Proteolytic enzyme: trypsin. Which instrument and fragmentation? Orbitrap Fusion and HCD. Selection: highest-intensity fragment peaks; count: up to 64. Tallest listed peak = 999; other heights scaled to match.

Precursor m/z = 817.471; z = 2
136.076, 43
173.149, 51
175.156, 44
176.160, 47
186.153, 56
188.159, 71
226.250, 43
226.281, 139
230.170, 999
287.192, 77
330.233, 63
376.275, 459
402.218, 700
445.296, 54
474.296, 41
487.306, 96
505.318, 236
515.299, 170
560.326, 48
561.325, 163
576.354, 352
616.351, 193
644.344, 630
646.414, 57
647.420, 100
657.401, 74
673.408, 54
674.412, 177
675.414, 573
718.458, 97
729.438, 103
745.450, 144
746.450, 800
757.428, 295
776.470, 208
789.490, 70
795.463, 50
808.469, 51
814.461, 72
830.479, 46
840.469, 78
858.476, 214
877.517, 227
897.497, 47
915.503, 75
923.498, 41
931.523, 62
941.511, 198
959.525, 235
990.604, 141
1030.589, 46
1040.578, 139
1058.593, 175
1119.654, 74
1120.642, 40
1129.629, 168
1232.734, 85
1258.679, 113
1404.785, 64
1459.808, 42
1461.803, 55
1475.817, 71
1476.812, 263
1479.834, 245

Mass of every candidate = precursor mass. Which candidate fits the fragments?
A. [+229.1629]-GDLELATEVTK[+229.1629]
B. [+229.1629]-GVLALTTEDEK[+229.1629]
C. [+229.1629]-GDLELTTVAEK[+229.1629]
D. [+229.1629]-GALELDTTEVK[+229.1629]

C fits best.

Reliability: almost certain
Labelled peaks: 230.170 is cleaved tag, 287.192 is b1, 376.275 is y1, 402.218 is b2, 487.306 is a3, 505.318 is y2, 515.299 is b3, 560.326 is y8 2+, 576.354 is y3, 616.351 is a4, 644.344 is b4, 729.438 is a5, 757.428 is b5, 776.470 is y5, 808.469 is precursor-H2O 2+, 830.479 is a6, 840.469 is b6-H2O, 858.476 is b6, 877.517 is y6, 931.523 is a7, 941.511 is b7-H2O, 959.525 is b7, 990.604 is y7, 1040.578 is b8-H2O, 1058.593 is b8, 1119.654 is y8, 1129.629 is b9, 1232.734 is y9, 1258.679 is b10